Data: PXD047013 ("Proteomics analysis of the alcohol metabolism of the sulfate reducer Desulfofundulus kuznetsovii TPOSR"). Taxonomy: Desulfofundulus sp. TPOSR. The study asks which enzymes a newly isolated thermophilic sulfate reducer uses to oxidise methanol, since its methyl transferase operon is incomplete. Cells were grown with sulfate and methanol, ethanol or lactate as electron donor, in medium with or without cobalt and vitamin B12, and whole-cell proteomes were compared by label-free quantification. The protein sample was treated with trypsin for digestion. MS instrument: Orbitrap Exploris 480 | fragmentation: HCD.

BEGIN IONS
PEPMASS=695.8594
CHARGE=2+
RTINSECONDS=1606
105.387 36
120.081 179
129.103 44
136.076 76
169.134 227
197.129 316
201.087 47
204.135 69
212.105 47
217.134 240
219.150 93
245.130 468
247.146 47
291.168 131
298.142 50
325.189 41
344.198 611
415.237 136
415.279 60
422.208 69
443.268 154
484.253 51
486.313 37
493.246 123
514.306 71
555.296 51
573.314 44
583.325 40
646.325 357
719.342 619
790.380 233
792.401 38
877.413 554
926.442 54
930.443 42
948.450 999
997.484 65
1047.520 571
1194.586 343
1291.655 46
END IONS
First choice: VPFVASAPEAMSGK (prob. 99%)
Explained intensity: 92%
Bond coverage: 11 of 13
Ions assigned: 204.135 y2 +GK | 291.168 y3 +S | 422.208 y4 +M | 493.246 y5 +A | 719.342 y7 +PE | 790.380 y8 +A | 877.413 y9 +S | 948.450 y10 +A | 1047.520 y11 +V | 1194.586 y12 +F | 646.325 y13^2 +P | 197.129 b2 +VP | 344.198 b3 +F | 443.268 b4 +V | 514.306 b5 +A | 129.103 y1-H2O | 930.443 y10-H2O | 583.325 b6-H2O | 169.134 a2 | 486.313 a5 | 201.087 int EA | 217.134 int PF-CO | 219.150 int FV-CO | 245.130 int PF | 247.146 int FV | 298.142 int APE | 415.237 int PFVA | 120.081 immonium F